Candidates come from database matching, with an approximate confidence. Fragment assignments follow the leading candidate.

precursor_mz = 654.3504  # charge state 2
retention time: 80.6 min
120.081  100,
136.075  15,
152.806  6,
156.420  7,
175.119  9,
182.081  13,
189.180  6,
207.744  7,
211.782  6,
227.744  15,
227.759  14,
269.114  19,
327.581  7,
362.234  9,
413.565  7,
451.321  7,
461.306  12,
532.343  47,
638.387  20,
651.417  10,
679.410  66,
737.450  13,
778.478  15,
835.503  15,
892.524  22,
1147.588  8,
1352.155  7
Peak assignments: 120.081: imm(F); 136.075: imm(Y); 182.081: y1; 269.114: y2; 362.234: b1; 461.306: b2; 532.343: b3; 651.417: a4; 679.410: b4; 778.478: b5; 835.503: b6; 892.524: b7
Rank 1: (tmtpro)-GVAFVGGFSY
Estimated probability: 99%
Modified residues: a TMTpro tag on the N-terminus
Molecular formula: C57[13C]7H91N11[15N]2O16
Precursor error: -1.5 ppm
Bonds covered: 9 of 9

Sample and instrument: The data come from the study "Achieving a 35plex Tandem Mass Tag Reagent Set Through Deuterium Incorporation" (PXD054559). Organism of origin: Homo sapiens. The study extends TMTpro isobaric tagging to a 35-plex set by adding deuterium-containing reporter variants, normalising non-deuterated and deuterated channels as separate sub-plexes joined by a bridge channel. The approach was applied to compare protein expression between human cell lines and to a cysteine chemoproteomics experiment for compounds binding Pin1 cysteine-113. Conditions of this sample: material: cells. Protease: trypsin. Peptides were fragmented with HCD.